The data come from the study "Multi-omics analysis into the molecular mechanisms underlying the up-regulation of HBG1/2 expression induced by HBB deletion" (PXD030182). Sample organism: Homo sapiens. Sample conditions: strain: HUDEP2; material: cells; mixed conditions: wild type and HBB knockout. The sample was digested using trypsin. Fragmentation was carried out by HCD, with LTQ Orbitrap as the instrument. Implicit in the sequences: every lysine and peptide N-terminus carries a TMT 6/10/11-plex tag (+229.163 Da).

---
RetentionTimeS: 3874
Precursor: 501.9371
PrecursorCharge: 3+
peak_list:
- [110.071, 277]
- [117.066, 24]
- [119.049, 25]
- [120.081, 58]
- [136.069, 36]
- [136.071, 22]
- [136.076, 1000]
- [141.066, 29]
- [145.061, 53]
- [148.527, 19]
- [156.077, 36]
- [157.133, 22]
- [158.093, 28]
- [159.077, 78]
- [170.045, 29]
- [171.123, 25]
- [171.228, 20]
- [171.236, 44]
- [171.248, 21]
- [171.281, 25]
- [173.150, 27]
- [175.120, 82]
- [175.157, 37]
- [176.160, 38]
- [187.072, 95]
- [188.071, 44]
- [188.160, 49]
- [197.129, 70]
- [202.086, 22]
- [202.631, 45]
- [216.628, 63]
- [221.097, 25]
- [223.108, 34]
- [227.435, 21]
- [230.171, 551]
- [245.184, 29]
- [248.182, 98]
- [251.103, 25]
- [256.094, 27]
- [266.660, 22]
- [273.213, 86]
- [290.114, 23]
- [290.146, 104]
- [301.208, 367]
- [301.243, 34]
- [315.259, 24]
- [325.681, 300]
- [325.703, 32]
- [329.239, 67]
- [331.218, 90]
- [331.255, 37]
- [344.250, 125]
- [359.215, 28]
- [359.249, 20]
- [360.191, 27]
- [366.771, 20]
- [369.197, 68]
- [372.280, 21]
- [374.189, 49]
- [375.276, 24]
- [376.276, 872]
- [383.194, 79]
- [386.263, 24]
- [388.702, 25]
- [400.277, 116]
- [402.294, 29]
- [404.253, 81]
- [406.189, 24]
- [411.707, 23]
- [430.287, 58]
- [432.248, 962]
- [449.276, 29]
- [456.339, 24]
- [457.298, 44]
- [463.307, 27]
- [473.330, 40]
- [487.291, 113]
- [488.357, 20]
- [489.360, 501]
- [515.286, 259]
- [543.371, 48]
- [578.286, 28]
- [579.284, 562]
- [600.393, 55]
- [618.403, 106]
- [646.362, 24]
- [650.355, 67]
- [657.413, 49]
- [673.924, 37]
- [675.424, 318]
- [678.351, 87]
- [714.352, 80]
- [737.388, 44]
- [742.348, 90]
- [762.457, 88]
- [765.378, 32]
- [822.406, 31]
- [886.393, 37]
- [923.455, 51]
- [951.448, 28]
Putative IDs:
  AMM[Oxidation]YSGELK	99%
Chemical formula: C60[13C]8H112N12[15N]2O19S2
Calculated mass: 1502.7879 Da
Precursor mass error: +1.1 ppm
Bond coverage: 8 of 8
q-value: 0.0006
From protein: Inosine-5'-monophosphate dehydrogenase 2 (IMPDH2, P12268)
Residues: 481-489
Precursor neutral mass: 1502.789 Da
Residues whose order the peaks leave open: none
What each peak is: {"SG-CO internal": 117.07, "immonium Y": 136.08, "SG internal": 145.06, "GE-CO internal": 159.08, "GE internal": 187.07, "YS-CO internal": 223.11, "cleaved tag": 230.17, "y2(2+)": 245.18, "YS internal": 251.10, "a1": 273.21, "b1": 301.21, "y1-NH3": 359.25, "y1": 376.28, "a2": 404.25, "b2": 432.25, "y2": 489.36, "b3-CH4SO": 515.29, "b3": 579.28, "y3-H2O": 600.39, "y3": 618.40, "y4-H2O": 657.41, "y4": 675.42, "b4-CH4SO": 678.35, "a4": 714.35, "b4": 742.35, "y5": 762.46, "b5-CH4SO": 765.38, "b6-CH4SO": 822.41, "b6": 886.39, "b7-CH4SO": 951.45}